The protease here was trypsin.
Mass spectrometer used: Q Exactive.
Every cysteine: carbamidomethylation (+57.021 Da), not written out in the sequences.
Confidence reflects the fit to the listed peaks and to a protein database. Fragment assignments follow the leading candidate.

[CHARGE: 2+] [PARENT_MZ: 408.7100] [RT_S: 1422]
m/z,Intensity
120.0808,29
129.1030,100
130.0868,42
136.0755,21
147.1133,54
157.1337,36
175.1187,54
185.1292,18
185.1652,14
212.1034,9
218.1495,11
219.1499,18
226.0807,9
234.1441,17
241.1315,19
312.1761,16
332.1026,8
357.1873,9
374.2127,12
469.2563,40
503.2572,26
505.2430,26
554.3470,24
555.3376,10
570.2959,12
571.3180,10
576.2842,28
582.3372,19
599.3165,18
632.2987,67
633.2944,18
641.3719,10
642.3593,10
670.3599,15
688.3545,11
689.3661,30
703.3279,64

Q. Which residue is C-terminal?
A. Arginine, i.e. R.

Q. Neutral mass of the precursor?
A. The m/z less the proton mass (1.00728), all multiplied by 2, is 815.405 Da.

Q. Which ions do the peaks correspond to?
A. {"175.12": "y1", "374.21": "y3", "503.26": "y4", "632.30": "y5", "703.33": "y6", "185.13": "b2", "357.19": "y3-NH3", "157.13": "a2"}

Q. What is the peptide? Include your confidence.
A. LAEEQAR
Confidence in the match: 85%
Alternative assignments: nothing close

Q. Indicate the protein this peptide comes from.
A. H-caldesmon (Q99N97), residues 83 to 89.